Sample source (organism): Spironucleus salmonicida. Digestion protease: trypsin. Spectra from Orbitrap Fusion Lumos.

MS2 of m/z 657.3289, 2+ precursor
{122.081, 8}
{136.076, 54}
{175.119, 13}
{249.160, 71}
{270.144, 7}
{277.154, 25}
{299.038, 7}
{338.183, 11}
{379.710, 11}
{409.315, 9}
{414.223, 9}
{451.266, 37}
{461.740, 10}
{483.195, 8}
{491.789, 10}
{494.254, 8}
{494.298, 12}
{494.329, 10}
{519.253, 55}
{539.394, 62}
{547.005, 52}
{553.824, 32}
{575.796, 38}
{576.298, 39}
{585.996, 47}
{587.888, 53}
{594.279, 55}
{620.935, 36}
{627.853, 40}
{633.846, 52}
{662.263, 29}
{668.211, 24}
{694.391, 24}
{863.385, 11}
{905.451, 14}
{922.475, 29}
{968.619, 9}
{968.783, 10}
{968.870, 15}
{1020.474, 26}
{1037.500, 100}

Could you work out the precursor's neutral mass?
(m/z − 1.00728) × 2 = 1312.643 Da.

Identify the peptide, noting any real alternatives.
YLDNNKDIYR (prob. 0.99)

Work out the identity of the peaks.
y1	175.119
y2	338.183
y3	451.266
y5	694.391
y7	922.475
y7^2	461.740
y8	1037.500
y8^2	519.253
y9^2	575.796
b2	277.154
b7	863.385
y7-NH3	905.451
y8-NH3	1020.474
a2	249.160
immonium Y	136.076
y9^2 iso1	576.298

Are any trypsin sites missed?
1 left uncut: after K6.

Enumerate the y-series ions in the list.
y1, y2, y3, y5, y7, y8 and y9.

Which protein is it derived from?
Signal recognition particle subunit SRP68 (SS50377_10433, V6M722), residues 466 to 475.